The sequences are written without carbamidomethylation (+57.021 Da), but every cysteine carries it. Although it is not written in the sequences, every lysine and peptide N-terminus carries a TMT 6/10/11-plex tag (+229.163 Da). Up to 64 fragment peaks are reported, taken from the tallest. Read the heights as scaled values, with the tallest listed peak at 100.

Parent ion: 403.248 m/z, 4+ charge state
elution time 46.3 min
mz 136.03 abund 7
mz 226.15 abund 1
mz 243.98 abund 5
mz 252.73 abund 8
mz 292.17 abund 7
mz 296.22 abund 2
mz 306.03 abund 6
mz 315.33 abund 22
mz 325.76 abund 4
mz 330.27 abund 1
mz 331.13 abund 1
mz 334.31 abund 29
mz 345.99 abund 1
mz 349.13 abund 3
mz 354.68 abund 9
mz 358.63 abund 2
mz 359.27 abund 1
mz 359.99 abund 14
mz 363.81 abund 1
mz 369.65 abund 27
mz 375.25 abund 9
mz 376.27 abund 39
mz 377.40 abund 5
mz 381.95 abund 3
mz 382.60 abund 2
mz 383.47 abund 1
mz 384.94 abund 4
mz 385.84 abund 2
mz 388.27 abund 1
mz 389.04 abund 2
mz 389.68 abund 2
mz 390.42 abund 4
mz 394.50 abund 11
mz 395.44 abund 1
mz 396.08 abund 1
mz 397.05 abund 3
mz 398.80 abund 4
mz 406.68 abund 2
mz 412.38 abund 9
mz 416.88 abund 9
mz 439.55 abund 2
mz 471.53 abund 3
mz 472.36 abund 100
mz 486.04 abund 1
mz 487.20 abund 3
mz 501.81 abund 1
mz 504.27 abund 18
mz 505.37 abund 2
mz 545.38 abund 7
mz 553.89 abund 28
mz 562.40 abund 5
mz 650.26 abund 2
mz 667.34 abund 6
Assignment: KMPQYQK (0.95)
Elemental formula: C65[13C]12H127N14[15N]3O17S
Intensity explained: 58%
Bond coverage: 4 of 6
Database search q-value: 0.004
Stretches of unproven order: K1-M2, P3-Q4
Peak labels:
- 136.03: Imm-Y
- 252.73: y2++
- 334.31: y3++
- 359.99: b2++
- 376.27: y1
- 377.40: y1 iso1
- 472.36: b4++
- 504.27: y2
- 505.37: y2 iso1
- 553.89: b5++
- 667.34: y3

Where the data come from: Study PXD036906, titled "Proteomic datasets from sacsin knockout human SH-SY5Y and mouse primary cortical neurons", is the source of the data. Species of origin: Mus musculus. Proteolysis: trypsin. The fragments were produced by CID. Fragment m/z values are accurate only to about 0.5.